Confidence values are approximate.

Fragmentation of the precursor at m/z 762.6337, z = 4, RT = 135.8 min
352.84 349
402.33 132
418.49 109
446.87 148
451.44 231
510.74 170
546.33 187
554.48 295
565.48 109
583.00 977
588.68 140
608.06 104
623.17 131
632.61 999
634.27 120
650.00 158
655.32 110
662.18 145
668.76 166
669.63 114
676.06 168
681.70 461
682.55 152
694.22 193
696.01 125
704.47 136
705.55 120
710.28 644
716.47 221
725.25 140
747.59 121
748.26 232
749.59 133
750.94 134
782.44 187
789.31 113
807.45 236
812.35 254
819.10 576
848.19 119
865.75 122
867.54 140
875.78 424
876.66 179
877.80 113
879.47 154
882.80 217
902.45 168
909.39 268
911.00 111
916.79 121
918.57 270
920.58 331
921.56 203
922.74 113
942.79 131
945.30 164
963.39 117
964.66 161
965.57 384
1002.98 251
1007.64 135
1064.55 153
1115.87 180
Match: SQMESMLISGYALNC[Carbamidomethyl]VVGSQGMPK[TMTpro]R
Est. probability: 99%
Lower-ranked matches: none close
Molecular formula: C122[13C]7H216N34[15N]2O40S4 | Error: +0.8 ppm | Share of listed intensity explained: 42% | Bond coverage: 10 of 24 | Source protein: T-complex protein 1 subunit alpha (TCP1, P17987) | Protein's organism: Homo sapiens | Observed mass: 3046.506 Da | Stretches of unproven order: S1-M6, G10-Y11, N14-V16, G18-M22, P23-R25
Annotated peaks:
m/z 632.61: y9^2
m/z 583.00: y8^2
m/z 710.28: y17^3
m/z 819.10: y12^2
m/z 875.78: y13^2
m/z 352.84: y3^2
m/z 920.58: b8
m/z 807.45: b7
m/z 921.56: b8 isotope
m/z 694.22: b6
m/z 650.00: b12^2
m/z 1064.55: b10 or y17^2
m/z 704.47: y3
m/z 1007.64: b9
m/z 942.79: b17^2
m/z 789.31: b7-H2O
m/z 911.00: y14^2

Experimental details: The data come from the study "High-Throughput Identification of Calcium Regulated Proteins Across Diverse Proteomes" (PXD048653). The biological material was derived from Homo sapiens. Proteome integral solubility alteration (PISA) thermal stability assays were used to find proteins whose thermostability changes with calcium, across human cell lysate, yeast lysate and mouse mitochondria. In these runs, HEK293T lysates treated with EGTA, calcium, magnesium or calcium plus magnesium were heated over a 42-62 °C gradient, and the soluble fractions were TMTpro-multiplexed and fractionated. Protease: trypsin. Fragment spectra were generated by CID and measured on Orbitrap Eclipse. Fragment m/z values are accurate only to about 0.5.